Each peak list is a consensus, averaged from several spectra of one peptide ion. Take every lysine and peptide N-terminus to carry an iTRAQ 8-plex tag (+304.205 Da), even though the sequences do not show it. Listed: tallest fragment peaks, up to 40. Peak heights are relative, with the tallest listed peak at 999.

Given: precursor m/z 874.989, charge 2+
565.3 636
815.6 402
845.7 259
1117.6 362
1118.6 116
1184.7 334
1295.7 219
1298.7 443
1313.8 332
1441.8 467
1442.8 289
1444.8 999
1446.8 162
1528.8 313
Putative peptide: MEIAADSLYK
Match confidence: probable
Modifications: only the fixed ones; Calculated mass: 1747.9640 Da; Share of listed intensity explained: 46%; Cleavages seen: 3 of 9; Order taken from the database: I3-Y9
Peak identities: 565.3 [b2] | 1117.6 [b8-H2O] | 1118.6 [b8-H2O iso1] | 1184.7 [y8] | 1295.7 [y9-H2O] | 1298.7 [b9] | 1313.8 [y9]

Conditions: This one is from Arabidopsis thaliana. These are CID spectra. Low-resolution MS/MS; allow 0.5 m/z on fragment masses.